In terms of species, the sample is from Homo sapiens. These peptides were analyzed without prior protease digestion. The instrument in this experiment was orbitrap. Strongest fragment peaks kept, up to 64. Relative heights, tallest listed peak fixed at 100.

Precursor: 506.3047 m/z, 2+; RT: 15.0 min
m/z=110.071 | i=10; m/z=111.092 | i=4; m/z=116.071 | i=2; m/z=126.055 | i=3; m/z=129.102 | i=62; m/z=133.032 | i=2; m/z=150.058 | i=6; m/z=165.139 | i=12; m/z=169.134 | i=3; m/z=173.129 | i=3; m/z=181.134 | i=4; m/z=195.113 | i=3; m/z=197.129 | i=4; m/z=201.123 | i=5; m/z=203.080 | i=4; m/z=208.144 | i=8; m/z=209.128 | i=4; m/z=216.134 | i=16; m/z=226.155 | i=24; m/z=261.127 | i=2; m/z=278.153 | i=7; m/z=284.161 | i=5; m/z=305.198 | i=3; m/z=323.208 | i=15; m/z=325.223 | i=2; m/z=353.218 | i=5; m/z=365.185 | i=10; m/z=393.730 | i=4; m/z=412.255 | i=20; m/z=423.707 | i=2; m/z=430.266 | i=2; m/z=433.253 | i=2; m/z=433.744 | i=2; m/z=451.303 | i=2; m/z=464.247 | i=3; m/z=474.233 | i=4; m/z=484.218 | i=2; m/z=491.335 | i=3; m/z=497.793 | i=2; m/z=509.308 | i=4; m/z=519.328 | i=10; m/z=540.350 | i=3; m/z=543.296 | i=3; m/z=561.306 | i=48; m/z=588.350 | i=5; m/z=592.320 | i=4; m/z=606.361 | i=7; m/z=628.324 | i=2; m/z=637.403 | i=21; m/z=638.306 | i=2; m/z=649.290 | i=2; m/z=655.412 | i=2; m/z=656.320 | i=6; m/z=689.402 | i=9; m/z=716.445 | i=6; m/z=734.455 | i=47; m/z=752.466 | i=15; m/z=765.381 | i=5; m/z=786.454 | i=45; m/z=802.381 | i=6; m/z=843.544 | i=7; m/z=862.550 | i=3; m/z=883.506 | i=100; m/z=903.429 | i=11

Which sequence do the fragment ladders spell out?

The precursor's neutral mass is 1010.595 Da, given m/z 506.3047 and charge 2+.

Stepping through the y ions from the C-terminus, beginning from water plus a proton (19.018):
y1 150.058: +131.040 = M
y2 278.153: +128.095 = K
y3 365.185: +87.032 = S
y5 561.306: +196.121 = a mass that would fit P + V
y6 689.402: +128.096 = K
y7 786.454: +97.052 = P
y8 883.506: +97.052 = P
The whole peptide (MH+) lies 128.10 above the last y ion, matching K

For the b series, read from the N-terminus and start from a proton (1.007):
b2 226.155: +225.148 = a mass that would fit K + P
b3 323.208: +97.053 = P
b4 451.303: +128.095 = K
b? 734.455: +283.152 = a mass that would fit P + W
b? 862.550: +128.095 = K
End of the b ladder to MH+ - H2O: 131.04 = M

These singly charged ions give only part of the sequence: KPPK(196.121 Da)SKM.

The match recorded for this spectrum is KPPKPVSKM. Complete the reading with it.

Gap 196.121 -> PV (196.121)
Whole peptide: calculated 1010.595 Da, measured 1010.595.

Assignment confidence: very strong
Fragment assignments:
* 150.06 = y1
* 169.13 = internal-PV-CO
* 195.11 = internal-PP
* 197.13 = internal-PV
* 208.14 = b2-H2O
* 209.13 = b2-NH3
* 216.13 = internal-SK
* 226.16 = b2
* 261.13 = y2-NH3
* 278.15 = y2
* 284.16 = internal-PVS
* 305.20 = b3-H2O
* 323.21 = b3
* 325.22 = internal-KPV
* 365.19 = y3
* 393.73 = y7²⁺
* 412.26 = internal-KPVS
* 433.25 = y8-H2O²⁺
* 433.74 = y8-NH3²⁺
* 451.30 = b4
* 497.79 = p-NH3²⁺
* 509.31 = internal-PKPVS
* 519.33 = internal-PPKPV
* 543.30 = y5-H2O
* 561.31 = y5
* 606.36 = internal-PPKPVS
* 637.40 = internal-PKPVSK
* 689.40 = y6
* 716.45 = b7-H2O
* 734.46 = b7
* 786.45 = y7
* 862.55 = b8
* 883.51 = y8